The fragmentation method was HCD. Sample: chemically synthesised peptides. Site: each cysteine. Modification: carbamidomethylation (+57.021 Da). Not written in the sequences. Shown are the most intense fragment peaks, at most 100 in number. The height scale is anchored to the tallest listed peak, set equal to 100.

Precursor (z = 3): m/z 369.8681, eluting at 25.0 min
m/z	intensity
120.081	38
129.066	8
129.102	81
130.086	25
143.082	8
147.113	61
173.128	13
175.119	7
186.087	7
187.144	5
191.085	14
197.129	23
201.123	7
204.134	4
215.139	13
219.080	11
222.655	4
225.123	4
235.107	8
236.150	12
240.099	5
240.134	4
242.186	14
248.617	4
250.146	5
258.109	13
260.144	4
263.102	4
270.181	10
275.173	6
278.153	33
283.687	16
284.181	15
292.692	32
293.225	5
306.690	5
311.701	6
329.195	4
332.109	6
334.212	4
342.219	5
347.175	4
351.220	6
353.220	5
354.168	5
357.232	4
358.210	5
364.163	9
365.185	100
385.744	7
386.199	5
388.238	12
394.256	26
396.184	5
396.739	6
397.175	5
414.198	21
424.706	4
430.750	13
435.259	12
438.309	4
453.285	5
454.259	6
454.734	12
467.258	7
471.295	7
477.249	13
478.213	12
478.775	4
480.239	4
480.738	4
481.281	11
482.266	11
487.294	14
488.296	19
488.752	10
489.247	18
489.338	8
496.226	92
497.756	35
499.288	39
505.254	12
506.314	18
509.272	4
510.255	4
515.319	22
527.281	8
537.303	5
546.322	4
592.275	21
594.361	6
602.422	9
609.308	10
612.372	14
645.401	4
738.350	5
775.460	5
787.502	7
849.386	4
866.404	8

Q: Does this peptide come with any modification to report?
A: Negative.

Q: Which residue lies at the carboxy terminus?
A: It is lysine (K).

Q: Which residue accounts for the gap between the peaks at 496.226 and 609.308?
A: The separation is 113.082, consistent with leucine or isoleucine (L/I) at residue mass 113.084.

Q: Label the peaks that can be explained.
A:
147.113	y1
278.153	y2
365.185	y3
496.226	y4
248.617	y4^2
609.308	y5
738.350	y6
866.404	y7
497.756	y8^2
242.186	b2
499.288	b4
250.146	b4^2
612.372	b5
306.690	b5^2
129.102	y1-18
130.086	y1-17
260.144	y2-18
347.175	y3-18
478.213	y4-18
849.386	y7-17
424.706	y7-18^2
488.752	y8-18^2
489.247	y8-17^2
353.220	b3-17
481.281	b4-18
482.266	b4-17
594.361	b5-18
471.295	a4
191.085	int. MS-28
219.080	int. MS
240.099	int. QE-18
258.109	int. QE

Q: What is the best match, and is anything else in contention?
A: LKQELMSMK (confident)